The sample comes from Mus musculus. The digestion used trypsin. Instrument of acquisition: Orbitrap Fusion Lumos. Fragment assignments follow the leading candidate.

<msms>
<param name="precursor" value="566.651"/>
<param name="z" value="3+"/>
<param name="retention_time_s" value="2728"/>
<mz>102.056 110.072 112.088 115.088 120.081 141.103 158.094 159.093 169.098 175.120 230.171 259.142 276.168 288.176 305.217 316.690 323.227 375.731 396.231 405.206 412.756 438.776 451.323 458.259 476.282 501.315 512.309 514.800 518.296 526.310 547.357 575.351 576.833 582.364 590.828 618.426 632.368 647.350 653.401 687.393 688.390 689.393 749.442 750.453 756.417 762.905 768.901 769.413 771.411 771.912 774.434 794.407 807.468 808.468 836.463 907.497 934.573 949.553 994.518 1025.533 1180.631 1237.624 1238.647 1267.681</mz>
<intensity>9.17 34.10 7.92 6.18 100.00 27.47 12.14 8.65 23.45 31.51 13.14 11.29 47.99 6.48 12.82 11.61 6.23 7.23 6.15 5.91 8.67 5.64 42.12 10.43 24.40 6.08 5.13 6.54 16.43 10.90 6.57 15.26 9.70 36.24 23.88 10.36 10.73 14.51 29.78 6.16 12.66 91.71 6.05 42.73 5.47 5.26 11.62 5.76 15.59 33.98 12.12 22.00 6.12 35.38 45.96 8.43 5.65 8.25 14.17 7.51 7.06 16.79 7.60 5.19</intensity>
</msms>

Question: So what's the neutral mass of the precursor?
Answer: The calculation (m/z − 1.00728) × 3 returns 1696.931 Da.

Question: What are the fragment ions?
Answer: [(120.081, "imm F"), (276.168, "y2"), (175.120, "y1"), (590.828, "b7^2"), (794.407, "y6"), (1237.624, "y10"), (518.296, "y4"), (994.518, "y8"), (305.217, "whole tag"), (158.094, "y1-NH3"), (774.434, "b4-NH3"), (259.142, "y2-NH3"), (526.310, "b6^2"), (102.056, "imm E"), (159.093, "imm W"), (907.497, "y7"), (112.088, "imm R-NH3"), (1180.631, "b7"), (687.393, "b3-NH3"), (396.231, "b4^2"), (501.315, "b2-NH3"), (405.206, "y3")]

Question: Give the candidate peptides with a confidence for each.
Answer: [TMTpro]-RGWSIFELETR [very high]